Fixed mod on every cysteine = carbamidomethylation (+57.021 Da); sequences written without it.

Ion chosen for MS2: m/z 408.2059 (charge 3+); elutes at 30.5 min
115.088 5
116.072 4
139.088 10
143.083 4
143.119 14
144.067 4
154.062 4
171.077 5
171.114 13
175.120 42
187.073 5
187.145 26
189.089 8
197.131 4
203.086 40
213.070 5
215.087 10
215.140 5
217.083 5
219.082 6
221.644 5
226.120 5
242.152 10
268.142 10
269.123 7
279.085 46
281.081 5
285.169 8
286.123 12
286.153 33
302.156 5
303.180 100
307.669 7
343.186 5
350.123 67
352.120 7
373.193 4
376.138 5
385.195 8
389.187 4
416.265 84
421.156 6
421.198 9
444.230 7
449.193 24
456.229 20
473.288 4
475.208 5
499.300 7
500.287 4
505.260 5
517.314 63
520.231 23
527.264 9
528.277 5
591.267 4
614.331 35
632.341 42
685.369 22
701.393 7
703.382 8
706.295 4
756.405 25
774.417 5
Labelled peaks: 175.120 y1 +R, 303.180 y2 +Q, 416.265 y3 +L, 517.314 y4 +T, 632.341 y5 +D, 703.382 y6 +A, 774.417 y7 +A, 279.085 b2 +M[+15.9949]M, 350.123 b3 +A, 449.193 b4 +V, 520.231 b5 +A, 591.267 b6 +A, 706.295 b7 +D, 285.169 y2-H2O, 286.153 y2-NH3, 499.300 y4-H2O, 500.287 y4-NH3, 614.331 y5-H2O, 307.669 y5-H2O++, 685.369 y6-H2O, 343.186 y6-H2O++, 756.405 y7-H2O, 215.087 b2-CH4SO, 286.123 b3-CH4SO, 385.195 b4-CH4SO, 456.229 b5-CH4SO, 421.198 a4, 115.088 internal AA-CO, 143.083 internal AA, 143.119 internal AV-CO, 171.114 internal AV, 187.073 internal AD, 187.145 internal TL-CO, 189.089 internal DT-CO, 197.131 internal TL-H2O, 203.086 internal MA, 215.140 internal TL, 217.083 internal DT, 242.152 internal LQ, 302.156 internal MAV, 373.193 internal MAVA
Likeliest peptide: M[+15.9949]MAVAADTLQR
Match probability: 70%
Not ruled out: MM[+15.9949]AVAADTLQR, 25%
Taxon: Homo sapiens
Observed mass: 1221.596 Da

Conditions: The sample is from Homo sapiens. Protein digestion was performed with trypsin. The experiment used HCD for fragmentation.